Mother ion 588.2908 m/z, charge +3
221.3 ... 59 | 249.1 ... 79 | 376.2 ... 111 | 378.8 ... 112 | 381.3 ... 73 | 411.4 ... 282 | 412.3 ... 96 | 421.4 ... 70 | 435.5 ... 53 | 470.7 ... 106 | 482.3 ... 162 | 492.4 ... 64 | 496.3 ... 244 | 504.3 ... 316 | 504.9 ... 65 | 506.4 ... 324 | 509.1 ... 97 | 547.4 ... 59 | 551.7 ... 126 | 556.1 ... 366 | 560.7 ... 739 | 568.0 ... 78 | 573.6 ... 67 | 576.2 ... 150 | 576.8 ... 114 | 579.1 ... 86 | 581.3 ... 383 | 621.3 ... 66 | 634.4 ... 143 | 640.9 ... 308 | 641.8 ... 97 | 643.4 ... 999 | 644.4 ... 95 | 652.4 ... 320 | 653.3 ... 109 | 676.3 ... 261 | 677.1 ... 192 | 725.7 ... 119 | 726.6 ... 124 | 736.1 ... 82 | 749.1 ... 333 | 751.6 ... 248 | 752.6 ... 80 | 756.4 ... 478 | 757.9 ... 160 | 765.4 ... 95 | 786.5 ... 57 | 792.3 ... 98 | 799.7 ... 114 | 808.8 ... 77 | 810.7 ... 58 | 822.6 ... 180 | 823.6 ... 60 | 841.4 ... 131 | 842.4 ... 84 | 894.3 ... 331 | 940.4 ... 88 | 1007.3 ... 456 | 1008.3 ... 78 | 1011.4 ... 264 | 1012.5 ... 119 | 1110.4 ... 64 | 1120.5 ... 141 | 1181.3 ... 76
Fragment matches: {"496.3": "y4", "643.4": "y5 +F", "756.4": "y6 +L", "378.8": "y6^2", "435.5": "y7^2 +I", "757.9": "y14^2", "249.1": "b2 +TF", "492.4": "b5 +ATA", "621.3": "b6 +E", "894.3": "b9 +GTD", "1007.3": "b10 +I", "504.3": "b10^2", "1120.5": "b11 +L", "560.7": "b11^2", "634.4": "b12^2 +F", "765.4": "b14^2 +DF", "808.8": "b15^2 +S", "822.6": "y15-H2O^2", "221.3": "a2", "644.4": "y5+i", "1008.3": "b10+i"}
Peptide: TFATAEGTDILFDFSK
Confidence: firm, 99%
Molecular formula: C81H119N17O27
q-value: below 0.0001
Neutral mass: 1761.851 Da
Order not fixed by the main ion series: T1-F2, A3-A5, G7-D9, D13-F14

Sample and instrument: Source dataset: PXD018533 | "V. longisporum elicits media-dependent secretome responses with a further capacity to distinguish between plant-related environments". The sample derives from Verticillium longisporum. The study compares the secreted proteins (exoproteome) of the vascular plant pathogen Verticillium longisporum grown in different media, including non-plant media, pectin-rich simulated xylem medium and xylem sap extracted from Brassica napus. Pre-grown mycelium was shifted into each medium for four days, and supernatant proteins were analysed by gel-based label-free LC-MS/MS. Digestion enzyme: trypsin. These are CID spectra acquired on LTQ Orbitrap Velos. Fragment tolerance: 0.5 m/z.